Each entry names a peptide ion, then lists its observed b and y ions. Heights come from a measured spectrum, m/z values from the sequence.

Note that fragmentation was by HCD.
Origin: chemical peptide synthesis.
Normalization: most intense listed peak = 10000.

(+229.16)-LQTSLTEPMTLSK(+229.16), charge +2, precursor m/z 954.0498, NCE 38
343.254  6099 [b1]
376.276  10000 [y1]
463.308  3899 [y2]
471.313  4600 [b2]
568.315  500 [y8(2+)]
572.361  2500 [b3]
576.392  1899 [y3]
659.393  3501 [b4]
677.440  1400 [y4]
772.477  1801 [b5]
873.524  1899 [b6]
905.533  4199 [y6]
1002.567  2200 [b7]
1034.575  500 [y7]
1135.623  400 [y8]

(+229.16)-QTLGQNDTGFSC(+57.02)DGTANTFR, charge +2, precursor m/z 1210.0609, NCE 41
175.119  3501 [y1]
322.187  1000 [y2]
358.229  7998 [b1]
423.235  700 [y3]
459.276  6001 [b2]
537.278  600 [y4]
572.361  2000 [b3]
608.315  800 [y5]
629.382  1899 [b4]
709.363  400 [y6]
757.441  800 [b5]
766.384  10000 [y7]
871.484  500 [b6]
986.510  1600 [b7]
1144.580  400 [b9]
1332.564  400 [y12]
1433.611  800 [y13]

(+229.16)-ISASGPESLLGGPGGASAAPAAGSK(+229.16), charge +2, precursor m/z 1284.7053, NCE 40
343.254  2600 [b1]
376.276  1899 [y1]
430.286  2700 [b2]
463.308  1400 [y2]
501.323  2400 [b3]
520.329  3000 [y3]
588.355  2700 [b4]
591.366  2600 [y4]
645.377  2400 [b5]
662.403  600 [y5]
742.430  300 [b6]
759.456  10000 [y6]
830.493  2600 [y7]
871.472  2500 [b7]
901.530  900 [y8]
958.504  4199 [b8]
988.562  1200 [y9]
1059.600  400 [y10]
1071.588  2600 [b9]
1116.621  400 [y11]
1173.642  300 [y12]
1184.672  1899 [b10]
1241.694  1200 [b11]
1270.695  1200 [y13]
1298.715  1100 [b12]
1327.717  700 [y14]
1384.738  1200 [y15]
1452.790  200 [b14]
1497.822  400 [y16]
1509.811  300 [b15]
1580.848  200 [b16]
1667.880  200 [b17]
1738.917  200 [b18]
1809.954  200 [b19]

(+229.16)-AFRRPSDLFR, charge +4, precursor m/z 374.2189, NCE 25
161.597  100 [y2(2+)]
175.119  1801 [y1]
218.139  200 [y3(2+)]
254.164  600 [b4(3+)]
286.515  300 [b5(3+)]
301.207  500 [b1]
302.692  400 [b3(2+)]
315.526  300 [b6(3+)]
322.187  3999 [y2]
353.868  10000 [b7(3+)]
367.695  400 [y6(2+)]
380.743  300 [b4(2+)]
391.563  900 [b8(3+)]
435.271  3701 [y3]
440.586  900 [b9(3+)]
445.746  300 [y7(2+)]
448.276  100 [b2]
472.785  200 [b6(2+)]
530.298  400 [b7(2+)]
550.298  600 [y4]
586.841  200 [b8(2+)]
637.330  300 [y5]
734.383  300 [y6]

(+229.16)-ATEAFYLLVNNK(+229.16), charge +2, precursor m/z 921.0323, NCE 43
301.207  7900 [b1]
376.276  4299 [y1]
402.255  4199 [b2]
490.319  2900 [y2]
531.298  9902 [b3]
602.335  10000 [b4]
604.362  3899 [y3]
703.430  2100 [y4]
749.403  8599 [b5]
816.514  1400 [y5]
912.466  6699 [b6]
929.598  600 [y6]
1025.551  3601 [b7]
1092.661  400 [y7]
1138.635  1200 [b8]
1237.703  200 [b9]
1239.730  200 [y8]
1310.767  100 [y9]

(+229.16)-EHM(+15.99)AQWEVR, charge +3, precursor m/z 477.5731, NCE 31
175.119  2100 [y1]
248.639  5000 [b2(2+)]
274.187  5698 [y2]
295.158  300 [y4(2+)]
322.157  9199 [b3(2+)]
357.676  3799 [b4(2+)]
359.213  2500 [b1]
403.230  2500 [y3]
421.705  2600 [b5(2+)]
496.272  10000 [b2]
514.745  600 [b6(2+)]
536.753  200 [y8(2+)]
589.309  9399 [y4]
643.307  600 [b3]
714.344  1300 [b4]
717.368  5400 [y5]
788.405  5298 [y6]
842.403  400 [b5]
935.440  400 [y7]

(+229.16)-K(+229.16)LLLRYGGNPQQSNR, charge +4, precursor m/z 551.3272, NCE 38
175.119  5977 [y1]
289.162  920 [y2]
294.218  2529 [b1(2+)]
350.760  1494 [b2(2+)]
361.599  804 [b5(3+)]
365.186  4712 [y6(2+)]
376.194  3447 [y3]
407.302  2759 [b3(2+)]
426.210  230 [y11(3+)]
453.967  1149 [b8(3+)]
463.844  1724 [b4(2+)]
491.982  7358 [b9(3+)]
504.252  8159 [y4]
524.333  2413 [b10(3+)]
541.894  690 [b5(2+)]
567.019  4023 [b11(3+)]
587.428  690 [b1]
609.705  1494 [b12(3+)]
632.311  3218 [y5]
676.730  2759 [b14(3+)]
680.447  2069 [b8(2+)]
695.353  920 [y12(2+)]
737.469  10000 [b9(2+)]
751.895  690 [y13(2+)]
785.995  460 [b10(2+)]
808.437  1379 [y14(2+)]
850.025  920 [b11(2+)]
957.450  804 [y9]
1120.513  920 [y10]

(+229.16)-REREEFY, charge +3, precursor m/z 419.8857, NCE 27
182.081  10000 [y1]
193.639  465 [b1(2+)]
258.161  2325 [b2(2+)]
329.150  1861 [y2]
336.211  2791 [b3(2+)]
400.732  3024 [b4(2+)]
465.254  9069 [b5(2+)]
538.788  4884 [b6(2+)]
743.336  465 [y5]

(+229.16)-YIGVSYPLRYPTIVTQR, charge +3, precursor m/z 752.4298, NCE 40
175.119  10000 [y1]
303.178  900 [y2]
393.234  7402 [b1]
404.225  1400 [y3]
407.743  300 [y7(2+)]
503.294  1400 [y4]
506.318  3301 [b2]
563.339  5200 [b3]
567.325  300 [y9(2+)]
616.378  1600 [y5]
639.874  2300 [b9(2+)]
662.407  4700 [b4]
672.393  1000 [y11(2+)]
717.425  1700 [y6]
749.440  7700 [b5]
753.925  700 [y12(2+)]
769.932  400 [b11(2+)]
797.441  1500 [y13(2+)]
814.478  8101 [y7]
820.456  3799 [b12(2+)]
846.975  500 [y14(2+)]
875.486  2200 [y15(2+)]
876.998  2300 [b13(2+)]
912.503  4399 [b6]
926.532  1500 [b14(2+)]
932.028  1700 [y16(2+)]
977.056  500 [b15(2+)]
977.541  5298 [y8]
1041.085  1100 [b16(2+)]
1122.640  700 [b8]

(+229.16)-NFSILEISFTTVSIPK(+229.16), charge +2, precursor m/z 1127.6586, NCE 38
344.213  1300 [b1]
376.276  1100 [y1]
473.328  10000 [y2]
491.282  1000 [b2]
578.314  2800 [b3]
586.413  600 [y3]
673.445  900 [y4]
691.398  2700 [b4]
772.513  300 [y5]
804.482  2400 [b5]
873.561  500 [y6]
933.524  3701 [b6]
1046.608  1000 [b7]
1133.640  900 [b8]
1280.709  400 [b9]

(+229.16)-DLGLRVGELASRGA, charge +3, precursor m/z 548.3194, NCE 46
303.178  2600 [y3]
345.197  6001 [b1]
390.210  400 [y4]
392.748  200 [b5(2+)]
430.235  100 [y9(2+)]
458.281  2100 [b2]
461.247  600 [y5]
508.286  600 [y10(2+)]
515.303  10000 [b3]
564.828  300 [y11(2+)]
574.331  500 [y6]
593.339  700 [y12(2+)]
628.387  5698 [b4]
649.881  1500 [y13(2+)]
670.890  100 [b11(2+)]
703.373  100 [y7]
760.395  900 [y8]
784.488  1300 [b5]
859.463  400 [y9]
1015.564  200 [y10]

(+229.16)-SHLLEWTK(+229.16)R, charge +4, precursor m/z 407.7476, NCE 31
175.119  1300 [y1]
227.634  1700 [b2(2+)]
266.692  100 [y2(2+)]
284.176  1000 [b3(2+)]
317.202  1300 [b1]
340.718  300 [b4(2+)]
405.240  400 [b5(2+)]
410.256  2700 [y4(2+)]
437.929  100 [y8(3+)]
454.261  7900 [b2]
474.777  6001 [y5(2+)]
531.319  10000 [y6(2+)]
567.345  1200 [b3]
587.861  2300 [y7(2+)]
680.429  100 [b4]
809.472  100 [b5]

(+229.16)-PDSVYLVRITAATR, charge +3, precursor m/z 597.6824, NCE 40
175.119  10000 [y1]
276.167  500 [y2]
347.204  700 [y3]
394.741  300 [y7(2+)]
418.241  1300 [y4]
442.250  4299 [b2]
444.275  300 [y8(2+)]
500.817  400 [y9(2+)]
519.289  3701 [y5]
529.282  3999 [b3]
580.337  1801 [b8(2+)]
582.348  900 [y10(2+)]
628.350  7402 [b4]
631.883  600 [y11(2+)]
632.373  4800 [y6]
675.399  7798 [y12(2+)]
687.403  2000 [b10(2+)]
722.922  1899 [b11(2+)]
732.912  800 [y13(2+)]
758.440  2000 [b12(2+)]
791.414  7300 [b5]
808.964  2800 [b13(2+)]
904.498  3899 [b6]
1003.566  1200 [b7]